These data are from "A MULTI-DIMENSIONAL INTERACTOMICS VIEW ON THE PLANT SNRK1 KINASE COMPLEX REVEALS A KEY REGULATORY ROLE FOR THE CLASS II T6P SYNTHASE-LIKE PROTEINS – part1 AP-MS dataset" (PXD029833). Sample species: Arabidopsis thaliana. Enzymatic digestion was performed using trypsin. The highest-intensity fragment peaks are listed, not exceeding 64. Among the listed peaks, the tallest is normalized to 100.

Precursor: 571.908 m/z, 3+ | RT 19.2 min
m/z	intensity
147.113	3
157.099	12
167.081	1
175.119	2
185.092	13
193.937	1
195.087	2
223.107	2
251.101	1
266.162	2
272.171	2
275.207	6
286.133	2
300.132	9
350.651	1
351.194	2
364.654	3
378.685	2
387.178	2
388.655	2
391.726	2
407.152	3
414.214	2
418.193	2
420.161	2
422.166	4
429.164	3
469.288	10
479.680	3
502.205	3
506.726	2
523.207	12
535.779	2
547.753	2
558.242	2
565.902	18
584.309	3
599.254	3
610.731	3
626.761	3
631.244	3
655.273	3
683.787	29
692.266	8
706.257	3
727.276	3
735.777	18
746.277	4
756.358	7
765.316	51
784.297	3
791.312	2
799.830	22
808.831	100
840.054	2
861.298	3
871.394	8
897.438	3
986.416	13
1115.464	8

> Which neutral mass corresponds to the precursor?
1712.702 Da, where the mass equals 3 times (m/z − 1.00728).

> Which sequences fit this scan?
PSYGGHEDDGDDGHKK (0.99)

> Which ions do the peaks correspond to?
147.113 y1 | 157.099 a2 | 167.081 b2-H2O | 185.092 b2 | 195.087 int GH | 223.107 int SY-CO | 251.101 int SY | 266.162 int HK | 275.207 y2 | 300.132 b6++ | 364.654 b7++ | 378.685 y7++ | 422.166 b8++ | 469.288 y4 | 479.680 b9++ | 565.902 prec-H2O+++ | 584.309 y5 | 599.254 b6 | 626.761 y11++ | 655.273 y12++ | 683.787 y13++ | 756.358 y7 | 765.316 y14++ | 784.297 b15++ | 799.830 y15-H2O++ | 808.831 y15++ | 871.394 y8 | 986.416 y9 | 1115.464 y10

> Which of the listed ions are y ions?
y1, y2, y4, y5, y7, y8, y9, y10, y11, y12, y13, y14 and y15.

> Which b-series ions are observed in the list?
b2, b6, b7, b8, b9 and b15.

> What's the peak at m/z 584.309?
Peak m/z 584.309 -> y5: the last 5 residues (DGHKK), charge 1+.

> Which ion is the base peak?
What appears at m/z 808.831 is y15++, namely the last 15 residues (SYGGHEDDGDDGHKK), charge 2+.